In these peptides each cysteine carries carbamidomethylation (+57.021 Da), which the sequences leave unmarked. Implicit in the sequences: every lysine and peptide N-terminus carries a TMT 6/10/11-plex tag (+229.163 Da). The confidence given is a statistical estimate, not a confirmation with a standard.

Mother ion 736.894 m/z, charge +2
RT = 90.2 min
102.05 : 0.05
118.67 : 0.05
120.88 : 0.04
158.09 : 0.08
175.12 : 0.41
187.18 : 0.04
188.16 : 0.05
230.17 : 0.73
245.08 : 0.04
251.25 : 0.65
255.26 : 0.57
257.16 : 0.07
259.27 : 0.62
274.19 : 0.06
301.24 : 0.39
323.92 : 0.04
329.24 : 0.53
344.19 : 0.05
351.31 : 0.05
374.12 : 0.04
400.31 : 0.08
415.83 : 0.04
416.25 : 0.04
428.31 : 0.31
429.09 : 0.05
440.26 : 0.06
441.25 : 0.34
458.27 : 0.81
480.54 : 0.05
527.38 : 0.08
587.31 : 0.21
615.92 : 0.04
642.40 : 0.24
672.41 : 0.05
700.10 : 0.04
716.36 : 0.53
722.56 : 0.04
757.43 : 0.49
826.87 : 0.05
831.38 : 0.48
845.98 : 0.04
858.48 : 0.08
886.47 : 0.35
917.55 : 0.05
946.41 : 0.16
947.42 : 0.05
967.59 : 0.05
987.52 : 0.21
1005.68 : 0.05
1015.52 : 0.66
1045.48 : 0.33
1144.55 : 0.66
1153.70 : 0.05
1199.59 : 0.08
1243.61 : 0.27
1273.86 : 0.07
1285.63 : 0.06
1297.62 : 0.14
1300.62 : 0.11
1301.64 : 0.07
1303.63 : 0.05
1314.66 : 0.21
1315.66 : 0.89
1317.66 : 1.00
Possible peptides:
  VVVDDEEPSVR (almost certain, 99%)
Elemental formula: C60[13C]4H106N15[15N]O23; Matched intensity: 60%; Bonds covered: 9 of 10; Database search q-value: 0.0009; Protein's organism: Mytilus galloprovincialis; Measured neutral mass: 1471.773 Da
Fragment annotation: 102.05 imm(E), 158.09 y1-17, 175.12 y1, 230.17 intact tag, 245.08 int DE, 257.16 y2-17, 274.19 y2, 301.24 a1, 329.24 b1, 344.19 y3-17, 374.12 int DEE, 400.31 a2, 428.31 b2, 440.26 y4-18, 441.25 y4-17, 458.27 y4, 527.38 b3, 587.31 y5, 642.40 b4, 716.36 y6, 757.43 b5, 831.38 y7, 858.48 a6, 886.47 b6, 946.41 y8, 987.52 a7, 1015.52 b7, 1045.48 y9, 1144.55 y10, 1199.59 b9

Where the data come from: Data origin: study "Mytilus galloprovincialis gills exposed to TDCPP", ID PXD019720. This sample is of Mytilus galloprovincialis origin. Experimental condition: run type: fraction series; material: gills; mixed conditions: control, solvent control (acetone) and TDCPP 10 µg/L at 7 and 28 days; extract: high pH reversed-phase peptide fraction; fraction: fraction 1. Cleaved with trypsin. Measured on LTQ Orbitrap Elite.